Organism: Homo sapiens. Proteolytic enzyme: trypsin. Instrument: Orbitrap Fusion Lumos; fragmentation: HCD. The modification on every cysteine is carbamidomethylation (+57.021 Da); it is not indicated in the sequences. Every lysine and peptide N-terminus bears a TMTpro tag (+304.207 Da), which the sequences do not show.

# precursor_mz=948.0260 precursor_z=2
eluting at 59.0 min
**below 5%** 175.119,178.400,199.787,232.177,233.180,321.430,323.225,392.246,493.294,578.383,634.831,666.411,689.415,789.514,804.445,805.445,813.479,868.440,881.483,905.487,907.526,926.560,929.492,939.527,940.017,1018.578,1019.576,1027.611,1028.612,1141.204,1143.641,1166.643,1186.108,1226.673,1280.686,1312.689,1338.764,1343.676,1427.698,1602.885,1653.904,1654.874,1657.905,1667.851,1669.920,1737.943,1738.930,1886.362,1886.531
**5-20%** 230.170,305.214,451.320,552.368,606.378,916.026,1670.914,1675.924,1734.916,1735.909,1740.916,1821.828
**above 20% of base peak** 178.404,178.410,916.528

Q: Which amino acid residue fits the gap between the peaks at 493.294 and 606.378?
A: The interval measures 113.084 and matches leucine or isoleucine (L/I), residue mass 113.084.

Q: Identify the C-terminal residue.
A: Lysine, written K.

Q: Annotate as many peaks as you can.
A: 451.320 y1 +K, 552.368 y2 +T, 666.411 y3 +N, 813.479 y4 +F, 926.560 y5 +L, 1027.611 y6 +T, 392.246 b1 +S, 493.294 b2 +T, 606.378 b3 +L, 868.440 b5 +M(ox)D, 1343.676 b9, 1338.764 y9-CH4SO, 689.415 b4-CH4SO, 804.445 b5-CH4SO, 905.487 b6-CH4SO, 1018.578 b7-CH4SO, 1427.698 b10-NH3, 578.383 a3, 916.026 prec-CH4SO^2, 305.214 whole tag

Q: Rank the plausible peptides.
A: STLM(ox)DTLFNTK (firm, 99%)

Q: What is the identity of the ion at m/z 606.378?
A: You are looking at b3 at m/z 606.378, which corresponds to the first 3 residues (STL), charge 1+.